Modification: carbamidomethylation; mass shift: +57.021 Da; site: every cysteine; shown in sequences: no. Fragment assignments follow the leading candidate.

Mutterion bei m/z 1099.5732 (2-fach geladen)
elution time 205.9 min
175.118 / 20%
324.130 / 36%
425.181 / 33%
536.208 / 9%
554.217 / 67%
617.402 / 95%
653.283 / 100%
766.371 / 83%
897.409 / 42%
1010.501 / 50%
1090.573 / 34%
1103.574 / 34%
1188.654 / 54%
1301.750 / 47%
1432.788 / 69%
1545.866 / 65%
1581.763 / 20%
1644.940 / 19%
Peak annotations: y5 = 617.402, y10 = 1188.654, y11 +I = 1301.750, y12 +M = 1432.788, y13 +L = 1545.866, y14 +V = 1644.940, b3 +DAH = 324.130, b4 +T = 425.181, b5 +E = 554.217, b6 +V = 653.283, b7 +L = 766.371, b8 +M = 897.409, b9 +I = 1010.501, b14 = 1581.763, b5-18 = 536.208, p-18^2 = 1090.573
Sequences that fit:
1. DAHTEVLMISEVQQPLFIK (0.90)
Modified residues: none; Calculated monoisotopic mass: 2197.1453 Da; Error: -6.1 ppm; Bonds covered: 8 of 18; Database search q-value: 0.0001; Source protein: Lipopolysaccharide glucosyltransferase I (waaG, Q88QZ1); Position in protein: 135-153; Observed mass: 2197.132 Da; Residues the ladder does not order: D1-H3, S10-Q14, P15-K19

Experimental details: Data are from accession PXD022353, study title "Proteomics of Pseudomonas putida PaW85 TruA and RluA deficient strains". Species: Pseudomonas putida KT2440. Conditions of this sample: strain: PaW85 (KT2440 isogenic); material: whole cells; genotype: truA deletion; medium: M9 glucose + casamino acids; time: mid-log phase. The enzyme used for digestion was trypsin. Instrument = LTQ Orbitrap XL.